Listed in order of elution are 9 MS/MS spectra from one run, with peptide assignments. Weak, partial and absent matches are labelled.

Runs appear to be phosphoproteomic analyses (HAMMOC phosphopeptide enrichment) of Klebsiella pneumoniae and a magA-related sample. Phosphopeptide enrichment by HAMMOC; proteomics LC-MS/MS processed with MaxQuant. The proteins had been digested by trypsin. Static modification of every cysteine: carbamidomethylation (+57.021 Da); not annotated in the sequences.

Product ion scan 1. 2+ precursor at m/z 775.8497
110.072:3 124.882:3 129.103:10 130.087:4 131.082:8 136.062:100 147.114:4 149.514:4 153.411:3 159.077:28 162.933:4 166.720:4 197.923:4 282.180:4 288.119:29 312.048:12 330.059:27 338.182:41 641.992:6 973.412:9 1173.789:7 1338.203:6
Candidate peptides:
1) SAELLDNM(+15.99)AHDYR: good
PTMs: oxidation on M8 | Calculated mass: 1549.6831 Da | Precursor mass error: +1.1 ppm | Cleavages seen: 3 of 12
Fragment annotation: 338.182 [y2]; 159.077 [b2]; 288.119 [b3]; 973.412 [y8-CH4SO]; 131.082 [a2]; 110.072 [Imm-H]

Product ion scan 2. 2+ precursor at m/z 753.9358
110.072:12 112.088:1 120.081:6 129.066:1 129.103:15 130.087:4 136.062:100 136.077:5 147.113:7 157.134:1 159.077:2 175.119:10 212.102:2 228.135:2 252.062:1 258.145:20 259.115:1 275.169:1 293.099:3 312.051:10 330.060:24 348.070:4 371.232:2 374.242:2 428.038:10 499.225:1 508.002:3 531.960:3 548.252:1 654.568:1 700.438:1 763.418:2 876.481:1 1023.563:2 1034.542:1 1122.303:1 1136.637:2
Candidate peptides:
1) TGVILGHEGIGVVQK: firm
PTMs: none | Calculated mass: 1505.8566 Da | Precursor mass error: +0.3 ppm | Cleavages seen: 8 of 14
Fragment annotation: 147.113 [y1]; 275.169 [y2]; 374.242 [y3]; 700.438 [y7]; 1023.563 [y10]; 1136.637 [y11]; 159.077 [b2]; 258.145 [b3]; 371.232 [b4]; 129.103 [y1-H2O]; 130.087 [y1-NH3]; 228.135 [internal GIG]; 110.072 [Imm-H]

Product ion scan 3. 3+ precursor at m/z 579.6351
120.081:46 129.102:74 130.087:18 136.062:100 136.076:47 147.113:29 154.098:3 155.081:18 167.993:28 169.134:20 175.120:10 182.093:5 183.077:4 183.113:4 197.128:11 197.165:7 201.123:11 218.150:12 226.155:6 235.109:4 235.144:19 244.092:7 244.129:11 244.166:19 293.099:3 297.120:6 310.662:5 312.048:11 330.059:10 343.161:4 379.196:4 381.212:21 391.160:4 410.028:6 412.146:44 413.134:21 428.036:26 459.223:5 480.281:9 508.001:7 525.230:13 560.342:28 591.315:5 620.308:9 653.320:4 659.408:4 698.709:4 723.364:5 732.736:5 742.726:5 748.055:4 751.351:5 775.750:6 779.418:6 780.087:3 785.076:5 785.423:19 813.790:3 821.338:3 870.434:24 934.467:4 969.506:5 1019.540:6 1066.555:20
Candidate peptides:
1) QADDLKPVFDQVYAK: firm
PTMs: none | Calculated mass: 1735.8781 Da | Precursor mass error: +3.1 ppm | Cleavages seen: 8 of 14
Fragment annotation: 147.113 [y1]; 218.150 [y2]; 381.212 [y3]; 480.281 [y4]; 723.364 [y6]; 870.434 [y7]; 969.506 [y8]; 1066.555 [y9]; 129.102 [y1-H2O]; 130.087 [y1-NH3]; 201.123 [y2-NH3]; 591.315 [y5-NH3]; 182.093 [b2-H2O]; 183.077 [b2-NH3]; 297.120 [b3-H2O]; 412.146 [b4-H2O]; 413.134 [b4-NH3]; 525.230 [b5-H2O]; 653.320 [b6-H2O]; 620.308 [b11-H2O++]; 169.134 [internal PV-CO]; 197.128 [internal PV]; 226.155 [internal KP]; 235.109 [internal YA]; 244.092 [internal DQ]; 343.161 [internal DQV]; 391.160 [internal FDQ]; 459.223 [internal PVFD]; 120.081 [Imm-F]; 136.076 [Imm-Y]

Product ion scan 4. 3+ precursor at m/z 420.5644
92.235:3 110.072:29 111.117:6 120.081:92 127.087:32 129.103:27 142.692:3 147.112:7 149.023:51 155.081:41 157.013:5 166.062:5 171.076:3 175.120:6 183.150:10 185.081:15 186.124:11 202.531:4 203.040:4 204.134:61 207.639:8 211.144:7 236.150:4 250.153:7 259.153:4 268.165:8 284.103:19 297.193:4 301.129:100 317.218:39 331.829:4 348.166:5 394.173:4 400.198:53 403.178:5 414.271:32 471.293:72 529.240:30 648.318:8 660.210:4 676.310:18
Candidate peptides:
1) YHVEFLGPLGK: firm
PTMs: none | Calculated mass: 1258.6710 Da | Precursor mass error: +0.3 ppm | Cleavages seen: 9 of 10
Fragment annotation: 147.112 [y1]; 204.134 [y2]; 317.218 [y3]; 414.271 [y4]; 207.639 [y4++]; 471.293 [y5]; 236.150 [y5++]; 301.129 [b2]; 400.198 [b3]; 529.240 [b4]; 676.310 [b5]; 129.103 [y1-H2O]; 186.124 [y2-H2O]; 648.318 [a5]; 127.087 [internal GP-CO]; 155.081 [internal GP]; 183.150 [internal PL-CO]; 211.144 [internal PL]; 268.165 [internal LGP]; 110.072 [Imm-H]; 120.081 [Imm-F]

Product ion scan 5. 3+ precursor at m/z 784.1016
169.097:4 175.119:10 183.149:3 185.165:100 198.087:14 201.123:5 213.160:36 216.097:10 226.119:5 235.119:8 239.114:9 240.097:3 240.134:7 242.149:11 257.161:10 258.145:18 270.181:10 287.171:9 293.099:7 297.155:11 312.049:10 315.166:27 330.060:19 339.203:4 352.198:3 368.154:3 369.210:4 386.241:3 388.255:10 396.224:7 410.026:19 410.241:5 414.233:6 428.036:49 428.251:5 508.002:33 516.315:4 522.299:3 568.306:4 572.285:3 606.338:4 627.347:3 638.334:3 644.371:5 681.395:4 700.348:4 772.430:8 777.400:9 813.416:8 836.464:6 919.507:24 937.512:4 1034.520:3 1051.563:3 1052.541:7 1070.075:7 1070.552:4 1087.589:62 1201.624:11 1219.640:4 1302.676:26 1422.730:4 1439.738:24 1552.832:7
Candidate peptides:
1) IVGSAVVATLHTNPAFQQQLQK: firm
PTMs: none | Calculated mass: 2349.2805 Da | Precursor mass error: +1.1 ppm | Cleavages seen: 13 of 21
Fragment annotation: 388.255 [y3]; 516.315 [y4]; 644.371 [y5]; 772.430 [y6]; 919.507 [y7]; 1087.589 [y9]; 1201.624 [y10]; 1302.676 [y11]; 1439.738 [y12]; 1552.832 [y13]; 213.160 [b2]; 270.181 [b3]; 428.251 [b5]; 257.161 [y2-H2O]; 258.145 [y2-NH3]; 627.347 [y5-NH3]; 1070.552 [y9-NH3]; 339.203 [b4-H2O]; 410.241 [b5-H2O]; 185.165 [a2]; 169.097 [internal PA]; 198.087 [internal TN-H2O]; 216.097 [internal TN]; 239.114 [internal HT]; 242.149 [internal QL]; 315.166 [internal VGSA]; 352.198 [internal TLH]; 572.285 [internal PAFQQ]

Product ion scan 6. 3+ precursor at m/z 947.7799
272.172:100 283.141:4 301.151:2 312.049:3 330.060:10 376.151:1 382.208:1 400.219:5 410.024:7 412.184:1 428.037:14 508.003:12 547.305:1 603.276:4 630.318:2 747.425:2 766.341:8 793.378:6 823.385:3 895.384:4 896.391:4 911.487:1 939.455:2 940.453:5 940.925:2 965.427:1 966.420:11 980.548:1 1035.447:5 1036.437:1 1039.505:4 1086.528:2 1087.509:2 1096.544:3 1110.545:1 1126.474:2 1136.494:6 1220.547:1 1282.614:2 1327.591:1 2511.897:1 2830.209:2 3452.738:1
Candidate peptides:
1) AAGDKPENGVFWESAGEGEYTVADITK: good
PTMs: none | Calculated mass: 2840.3141 Da | Precursor mass error: +1.3 ppm | Cleavages seen: 7 of 26
Fragment annotation: 547.305 [y5]; 747.425 [y7]; 1096.544 [y10]; 1282.614 [y12]; 939.455 [b10]; 1086.528 [b11]; 966.420 [b19++]; 766.341 [b8-NH3]; 412.184 [b9-NH3++]

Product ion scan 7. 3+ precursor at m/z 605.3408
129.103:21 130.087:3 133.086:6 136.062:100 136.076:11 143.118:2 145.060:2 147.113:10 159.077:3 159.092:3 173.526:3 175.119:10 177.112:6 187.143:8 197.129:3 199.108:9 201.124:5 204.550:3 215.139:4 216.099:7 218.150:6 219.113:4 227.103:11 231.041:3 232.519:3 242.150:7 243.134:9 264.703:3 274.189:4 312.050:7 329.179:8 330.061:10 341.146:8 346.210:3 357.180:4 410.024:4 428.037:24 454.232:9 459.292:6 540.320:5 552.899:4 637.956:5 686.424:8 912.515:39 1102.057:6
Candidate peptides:
1) FASQLELLPENLLQAK: tentative
2) FASQIELLPENLLQAK: tentative
The I/L forms fit the peaks equally well.
Fragment annotation, assuming the first: 147.113 [y1]; 218.150 [y2]; 346.210 [y3]; 459.292 [y4]; 686.424 [y6]; 912.515 [y8]; 219.113 [b2]; 129.103 [y1-H2O]; 130.087 [y1-NH3]; 201.124 [y2-NH3]; 329.179 [y3-NH3]; 341.146 [internal PEN]; 357.180 [internal ENL]; 454.232 [internal LPEN]

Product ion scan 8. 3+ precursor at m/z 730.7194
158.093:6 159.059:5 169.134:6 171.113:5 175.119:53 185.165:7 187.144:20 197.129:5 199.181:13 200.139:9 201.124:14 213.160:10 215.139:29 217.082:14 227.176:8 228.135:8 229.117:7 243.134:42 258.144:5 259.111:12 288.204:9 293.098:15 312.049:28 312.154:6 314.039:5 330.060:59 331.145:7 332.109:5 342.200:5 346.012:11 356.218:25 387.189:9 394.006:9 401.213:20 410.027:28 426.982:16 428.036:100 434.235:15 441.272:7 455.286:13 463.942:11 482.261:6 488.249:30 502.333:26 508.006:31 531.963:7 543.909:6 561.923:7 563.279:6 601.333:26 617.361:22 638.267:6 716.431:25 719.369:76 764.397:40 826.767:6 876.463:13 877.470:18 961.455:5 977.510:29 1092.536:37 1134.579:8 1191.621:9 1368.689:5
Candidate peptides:
1) IEIVVTDDIVDTCVDTIIR selected as M+1: good
PTMs: only the fixed ones | Calculated mass: 2188.1297 Da | Cleavages seen: 11 of 18
Fragment annotation: 175.119 [y1]; 288.204 [y2]; 502.333 [y4]; 617.361 [y5]; 716.431 [y6]; 876.463 [y7]; 977.510 [y8]; 1092.536 [y9]; 243.134 [b2]; 356.218 [b3]; 455.286 [b4]; 158.093 [y1-NH3]; 215.139 [a2]; 332.109 [internal TDD]; 342.200 [internal EIV]; 441.272 [internal EIVV]; 877.470 [y7 13C]

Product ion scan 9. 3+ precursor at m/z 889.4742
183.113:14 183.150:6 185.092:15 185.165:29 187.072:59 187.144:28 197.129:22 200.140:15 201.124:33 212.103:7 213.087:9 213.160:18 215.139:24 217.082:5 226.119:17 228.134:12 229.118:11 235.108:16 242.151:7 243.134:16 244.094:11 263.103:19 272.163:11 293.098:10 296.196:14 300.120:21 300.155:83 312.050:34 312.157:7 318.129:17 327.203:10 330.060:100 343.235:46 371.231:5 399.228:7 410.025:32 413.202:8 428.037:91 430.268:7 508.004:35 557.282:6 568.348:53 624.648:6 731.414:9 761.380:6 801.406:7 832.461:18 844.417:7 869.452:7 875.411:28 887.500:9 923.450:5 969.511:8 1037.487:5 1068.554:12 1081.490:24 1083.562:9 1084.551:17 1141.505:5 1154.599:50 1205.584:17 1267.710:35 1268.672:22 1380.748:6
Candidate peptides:
1) GELVTVSETLEQILANHTYPQPVK: good
PTMs: none | Calculated mass: 2665.3963 Da | Precursor mass error: +1.7 ppm | Cleavages seen: 10 of 23
Fragment annotation: 343.235 [y3]; 568.348 [y5]; 731.414 [y6]; 832.461 [y7]; 969.511 [y8]; 1083.562 [y9]; 1154.599 [y10]; 187.072 [b2]; 300.155 [b3]; 399.228 [b4]; 272.163 [a3]; 371.231 [a4]; 300.120 [internal SET-H2O]; 318.129 [internal SET]